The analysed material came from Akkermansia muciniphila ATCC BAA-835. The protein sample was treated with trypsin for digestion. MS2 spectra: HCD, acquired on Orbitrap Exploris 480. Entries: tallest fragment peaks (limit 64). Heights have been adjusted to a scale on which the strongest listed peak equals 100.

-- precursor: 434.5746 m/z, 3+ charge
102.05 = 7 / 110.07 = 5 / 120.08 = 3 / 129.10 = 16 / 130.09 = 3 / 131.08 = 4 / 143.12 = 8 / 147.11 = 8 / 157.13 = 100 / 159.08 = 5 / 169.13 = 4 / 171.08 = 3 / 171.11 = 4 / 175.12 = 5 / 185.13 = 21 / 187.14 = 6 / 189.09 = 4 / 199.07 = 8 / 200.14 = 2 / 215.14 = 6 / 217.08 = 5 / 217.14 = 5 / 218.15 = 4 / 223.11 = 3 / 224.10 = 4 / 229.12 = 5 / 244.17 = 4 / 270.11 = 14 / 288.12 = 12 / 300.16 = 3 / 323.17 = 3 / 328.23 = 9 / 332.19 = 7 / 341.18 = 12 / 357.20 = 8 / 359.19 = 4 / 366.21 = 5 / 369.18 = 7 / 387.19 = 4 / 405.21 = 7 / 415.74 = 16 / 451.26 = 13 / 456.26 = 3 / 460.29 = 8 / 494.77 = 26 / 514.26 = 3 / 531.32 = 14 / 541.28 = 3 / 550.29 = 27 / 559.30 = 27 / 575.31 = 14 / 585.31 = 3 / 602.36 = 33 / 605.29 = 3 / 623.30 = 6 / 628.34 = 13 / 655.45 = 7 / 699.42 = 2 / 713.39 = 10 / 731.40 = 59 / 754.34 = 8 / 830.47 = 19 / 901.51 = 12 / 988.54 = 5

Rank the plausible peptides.
AIESAVEAAKNAK (secure)

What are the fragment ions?
a2 = 157.13; y7 = 731.40; y6 = 602.36; y11-H2O²⁺ = 550.29; y11²⁺ = 559.30; y10²⁺ = 494.77; b2 = 185.13; y8 = 830.47; y8²⁺ = 415.74; y1-H2O = 129.10; y5 = 531.32; int(ESA-H2O) = 270.11; y9²⁺ = 451.26; int(ESA) = 288.12; y9 = 901.51; y7-H2O = 713.39; y1 = 147.11; y4 = 460.29; int(AV-CO) = 143.12; int(ES-H2O) = 199.07; y7-H2O²⁺ = 357.20; E immonium = 102.05; y3 = 332.19; int(ES) = 217.08; y10 = 988.54; int(VE) = 229.12; y7²⁺ = 366.21; int(SA) = 159.08; int(ES-CO) = 189.09; int(SA-CO) = 131.08; int(AV) = 171.11; int(ESAV) = 387.19; y2 = 218.15; y1-NH3 = 130.09; int(AVE) = 300.16; y2-H2O = 200.14